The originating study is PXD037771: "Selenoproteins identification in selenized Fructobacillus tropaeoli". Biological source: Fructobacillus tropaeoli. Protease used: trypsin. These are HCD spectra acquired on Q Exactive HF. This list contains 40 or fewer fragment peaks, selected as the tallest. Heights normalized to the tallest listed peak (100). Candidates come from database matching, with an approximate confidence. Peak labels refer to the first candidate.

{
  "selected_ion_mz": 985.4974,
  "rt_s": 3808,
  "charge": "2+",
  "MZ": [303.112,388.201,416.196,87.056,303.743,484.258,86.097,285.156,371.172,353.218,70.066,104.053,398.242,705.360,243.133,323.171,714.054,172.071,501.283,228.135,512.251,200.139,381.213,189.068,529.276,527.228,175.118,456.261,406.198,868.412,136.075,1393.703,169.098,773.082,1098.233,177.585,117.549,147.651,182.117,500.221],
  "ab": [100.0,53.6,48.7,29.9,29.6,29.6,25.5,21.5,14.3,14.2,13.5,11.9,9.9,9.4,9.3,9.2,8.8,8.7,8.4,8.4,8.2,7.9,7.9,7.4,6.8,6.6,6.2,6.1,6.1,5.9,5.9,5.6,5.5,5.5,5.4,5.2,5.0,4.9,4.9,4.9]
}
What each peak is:
* 175.12 = y1+
* 705.36 = y6+
* 189.07 = b2+
* 303.11 = b3+
* 416.20 = b4+
* 529.28 = b5+
* 512.25 = b5-NH3+
* 388.20 = a4+
* 501.28 = a5+
* 169.10 = int. PA
* 172.07 = int. GN
* 200.14 = int. NL-CO
* 228.14 = int. NL
* 243.13 = int. IE
* 285.16 = int. GNL
* 406.20 = int. IEY
* 70.07 = P immonium
* 86.10 = L/I immonium
* 87.06 = N immonium
* 104.05 = M immonium
* 136.08 = Y immonium
Best match: MGNLIEYPAIYPNFTAR
How sure: 0.90
Other contenders: none
Calculated mass: 1968.9768 Da | Share of listed intensity explained: 69% | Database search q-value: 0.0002 | Species: Fructobacillus tropaeoli